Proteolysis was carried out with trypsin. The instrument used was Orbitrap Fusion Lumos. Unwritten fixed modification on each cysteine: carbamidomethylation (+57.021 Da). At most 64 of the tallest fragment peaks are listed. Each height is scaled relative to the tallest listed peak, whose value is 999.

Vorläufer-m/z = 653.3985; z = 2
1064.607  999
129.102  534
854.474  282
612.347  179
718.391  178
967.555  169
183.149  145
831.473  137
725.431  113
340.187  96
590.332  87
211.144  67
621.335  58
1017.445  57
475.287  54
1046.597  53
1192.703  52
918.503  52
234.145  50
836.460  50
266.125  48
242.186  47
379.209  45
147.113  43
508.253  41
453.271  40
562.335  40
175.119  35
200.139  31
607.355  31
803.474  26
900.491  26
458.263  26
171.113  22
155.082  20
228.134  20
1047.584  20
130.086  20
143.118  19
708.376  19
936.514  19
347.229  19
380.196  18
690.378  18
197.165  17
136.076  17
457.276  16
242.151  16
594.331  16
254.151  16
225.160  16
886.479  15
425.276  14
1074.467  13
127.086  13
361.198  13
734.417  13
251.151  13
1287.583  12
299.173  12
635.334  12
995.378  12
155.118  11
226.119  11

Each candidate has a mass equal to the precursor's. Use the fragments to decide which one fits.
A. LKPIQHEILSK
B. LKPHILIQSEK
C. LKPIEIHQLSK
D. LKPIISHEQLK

Candidate C, LKPIEIHQLSK.

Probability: 0.99
Annotation: 129.102 [y1-H2O], 130.086 [y1-NH3], 147.113 [y1], 183.149 [int PI-CO], 211.144 [int PI], 225.160 [b2-NH3], 234.145 [y2], 242.151 [int QL], 242.186 [b2], 251.151 [int IH], 266.125 [int HQ], 340.187 [int PIE], 347.229 [y3], 379.209 [int IHQ], 380.196 [int EIH], 453.271 [int PIEI], 457.276 [y4-H2O], 458.263 [y4-NH3], 475.287 [y4], 508.253 [int EIHQ], 590.332 [int PIEIH], 594.331 [y5-H2O], 612.347 [y5], 718.391 [int PIEIHQ], 725.431 [y6], 836.460 [y7-H2O], 854.474 [y7], 967.555 [y8], 1046.597 [y9-H2O], 1047.584 [y9-NH3], 1064.607 [y9], 1192.703 [y10]